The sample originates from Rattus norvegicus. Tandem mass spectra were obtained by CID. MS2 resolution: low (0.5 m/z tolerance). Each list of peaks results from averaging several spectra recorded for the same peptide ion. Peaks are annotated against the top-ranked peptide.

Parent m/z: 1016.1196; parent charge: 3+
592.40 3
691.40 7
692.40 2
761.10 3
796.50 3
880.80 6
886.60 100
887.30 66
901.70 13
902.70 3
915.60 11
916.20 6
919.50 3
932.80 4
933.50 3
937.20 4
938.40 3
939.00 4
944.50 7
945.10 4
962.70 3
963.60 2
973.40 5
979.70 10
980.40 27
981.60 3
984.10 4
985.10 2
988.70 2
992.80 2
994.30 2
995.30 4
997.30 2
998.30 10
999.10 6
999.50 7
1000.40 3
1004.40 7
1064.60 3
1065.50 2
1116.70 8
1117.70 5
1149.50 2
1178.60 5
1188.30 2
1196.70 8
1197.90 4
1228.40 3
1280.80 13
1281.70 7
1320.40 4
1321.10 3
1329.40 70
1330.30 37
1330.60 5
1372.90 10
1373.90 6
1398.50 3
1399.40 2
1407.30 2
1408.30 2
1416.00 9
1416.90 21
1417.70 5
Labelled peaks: {"y6": 592.40, "y7": 691.40, "y9": 919.50, "y11": 1149.50, "y15²⁺": 796.50, "y17²⁺": 901.70, "y19²⁺": 980.40, "y22²⁺": 1116.70, "y23²⁺": 1196.70, "y25²⁺": 1280.80, "y26²⁺": 1329.40, "y26³⁺": 886.60, "y27²⁺": 1372.90, "y27³⁺": 915.60, "y28²⁺": 1416.00, "b23²⁺": 1178.60, "b20-H2O²⁺ or b20-NH3²⁺": 998.30, "y7 iso1": 692.40}
Sequence: SQSSPPAC(+57.02)SQGSAPLASFHDDLDVGSSEGR, probability 0.99
Modified residues: carbamidomethylation on C8; Chemical formula: C124H192N38O50S; Intensity explained: 51%; Protein's organism: Rattus norvegicus